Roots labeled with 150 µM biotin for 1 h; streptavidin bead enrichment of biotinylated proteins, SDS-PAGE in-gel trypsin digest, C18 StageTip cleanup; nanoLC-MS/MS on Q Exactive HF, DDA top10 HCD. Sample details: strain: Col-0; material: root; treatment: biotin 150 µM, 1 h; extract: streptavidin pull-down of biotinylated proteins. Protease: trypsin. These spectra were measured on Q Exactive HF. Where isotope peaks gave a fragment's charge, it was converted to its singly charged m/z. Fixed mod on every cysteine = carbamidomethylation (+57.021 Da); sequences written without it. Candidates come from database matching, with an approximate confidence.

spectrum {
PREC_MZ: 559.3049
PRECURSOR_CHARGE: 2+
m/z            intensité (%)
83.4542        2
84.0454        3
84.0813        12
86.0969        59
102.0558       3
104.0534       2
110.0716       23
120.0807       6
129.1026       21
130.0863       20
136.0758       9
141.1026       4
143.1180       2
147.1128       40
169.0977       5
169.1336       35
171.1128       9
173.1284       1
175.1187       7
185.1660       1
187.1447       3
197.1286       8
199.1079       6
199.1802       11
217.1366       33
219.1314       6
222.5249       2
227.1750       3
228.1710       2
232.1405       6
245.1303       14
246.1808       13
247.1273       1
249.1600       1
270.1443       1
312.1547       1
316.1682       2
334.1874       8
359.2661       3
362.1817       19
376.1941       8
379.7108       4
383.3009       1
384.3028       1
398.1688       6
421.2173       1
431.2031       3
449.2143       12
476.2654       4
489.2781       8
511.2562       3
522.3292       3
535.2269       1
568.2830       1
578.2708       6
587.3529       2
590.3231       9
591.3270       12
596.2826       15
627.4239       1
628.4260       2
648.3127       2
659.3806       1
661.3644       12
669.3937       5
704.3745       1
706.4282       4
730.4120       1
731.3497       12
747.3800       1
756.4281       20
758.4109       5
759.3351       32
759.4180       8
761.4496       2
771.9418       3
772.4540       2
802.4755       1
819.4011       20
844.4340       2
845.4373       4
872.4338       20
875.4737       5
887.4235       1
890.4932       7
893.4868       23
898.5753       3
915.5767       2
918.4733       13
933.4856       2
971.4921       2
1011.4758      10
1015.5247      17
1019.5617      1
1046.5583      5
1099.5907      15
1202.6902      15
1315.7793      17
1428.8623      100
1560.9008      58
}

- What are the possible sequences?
  [-17.0265]-QIHSFYLVK, 0.99

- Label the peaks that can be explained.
  147.1128 (y1 +K); 246.1808 (y2 +V); 359.2661 (y3 +L); 522.3292 (y4 +Y); 669.3937 (y5 +F); 756.4281 (y6 +S); 893.4868 (y7 +H); 362.1817 (b3 +[-17.0265]-QIH); 449.2143 (b4 +S); 596.2826 (b5 +F); 872.4338 (b7 +YL); 971.4921 (b8 +V); 129.1026 (y1-H2O); 130.0863 (y1-NH3); 228.1710 (y2-H2O); 875.4737 (y7-H2O); 431.2031 (b4-H2O); 578.2708 (b5-H2O); 84.0454 (a1); 197.1286 (a2); 334.1874 (a3); 421.2173 (a4); 568.2830 (a5); 844.4340 (a7); 398.1688 (internal SFY); 511.2562 (internal SFYL); 535.2269 (internal HSFY); 84.0813 (Imm-K-NH3); 86.0969 (Imm-L/I); 110.0716 (Imm-H); 120.0807 (Imm-F); 136.0758 (Imm-Y)

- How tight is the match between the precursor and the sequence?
  Error in ppm: -1.4 (calculated m/z 559.3057).

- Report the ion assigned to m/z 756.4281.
  Peak m/z 756.4281 -> y6: the last 6 residues (SFYLVK), charge 1+.